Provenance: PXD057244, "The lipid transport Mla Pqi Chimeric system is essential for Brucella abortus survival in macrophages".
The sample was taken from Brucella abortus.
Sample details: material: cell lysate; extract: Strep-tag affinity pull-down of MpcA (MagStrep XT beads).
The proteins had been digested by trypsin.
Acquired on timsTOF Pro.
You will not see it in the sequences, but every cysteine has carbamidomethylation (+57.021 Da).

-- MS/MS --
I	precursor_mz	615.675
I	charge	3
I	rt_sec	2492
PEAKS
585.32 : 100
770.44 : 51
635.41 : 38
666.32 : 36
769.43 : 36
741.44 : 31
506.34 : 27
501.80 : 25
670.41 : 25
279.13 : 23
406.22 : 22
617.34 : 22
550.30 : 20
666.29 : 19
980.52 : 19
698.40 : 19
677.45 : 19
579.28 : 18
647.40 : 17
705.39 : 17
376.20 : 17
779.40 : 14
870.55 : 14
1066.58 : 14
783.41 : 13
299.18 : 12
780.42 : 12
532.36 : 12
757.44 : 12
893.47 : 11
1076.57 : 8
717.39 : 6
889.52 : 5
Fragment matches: y5 at 579.28; y6 +S at 666.32; y7 +L at 779.40; y10 +PSI at 1076.57; b5 at 585.32; b6 +I at 698.40; b7 +A at 769.43; y3-NH3 at 376.20; b9-CH4SO at 889.52; a7 at 741.44
Possible identities:
- M(+15.99)RPIAIAPSILSADFAR: 90%
PTMs: oxidation on M1
Molecular formula: C82H137N23O23S
Calculated monoisotopic mass: 1843.9978 Da
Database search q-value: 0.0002
Measured neutral mass: 1844.003 Da
Stretches of unproven order: M1-A5, P8-I10, A13-R17